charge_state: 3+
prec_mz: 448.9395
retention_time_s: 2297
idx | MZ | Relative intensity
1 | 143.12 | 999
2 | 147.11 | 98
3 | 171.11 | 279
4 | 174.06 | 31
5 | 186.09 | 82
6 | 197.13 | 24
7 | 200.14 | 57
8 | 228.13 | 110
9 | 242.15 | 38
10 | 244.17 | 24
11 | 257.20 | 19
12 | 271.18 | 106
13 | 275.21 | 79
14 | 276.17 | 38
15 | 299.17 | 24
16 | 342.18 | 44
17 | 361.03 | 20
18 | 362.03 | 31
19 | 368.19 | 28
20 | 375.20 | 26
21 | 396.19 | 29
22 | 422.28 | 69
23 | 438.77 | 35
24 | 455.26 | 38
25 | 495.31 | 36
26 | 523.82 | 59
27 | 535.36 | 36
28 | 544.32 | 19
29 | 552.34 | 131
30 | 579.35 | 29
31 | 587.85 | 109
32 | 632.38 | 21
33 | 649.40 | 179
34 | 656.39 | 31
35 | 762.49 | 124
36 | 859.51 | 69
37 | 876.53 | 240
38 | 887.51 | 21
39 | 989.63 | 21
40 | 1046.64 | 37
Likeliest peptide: GLAGGLNINLFKK, 0.99
Mods: none; Formula: C62H105N17O16; Calculated mass: 1343.7925 Da; Observed mass: 1343.797 Da; Residues whose order the peaks leave open: G1-L2
Peak annotations:
143.12  a2
147.11  y1
171.11  b2
186.09  int(AGG)
200.14  int(LN-CO)
228.13  int(LN)
242.15  b3
257.20  y2-H2O
271.18  a4
275.21  y2
276.17  int(FK)
299.17  b4
342.18  int(NIN)
375.20  int(NLF)
422.28  y3
438.77  y7^2
455.26  int(LNIN)
495.31  y8^2
523.82  y9^2
535.36  y4
552.34  y10^2
579.35  y11-NH3^2
587.85  y11^2
632.38  y5-NH3
649.40  y5
762.49  y6
859.51  y7-NH3
876.53  y7
1046.64  y9

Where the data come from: Proteolysis: trypsin. Fragment spectra were generated by HCD and measured on Q Exactive HF.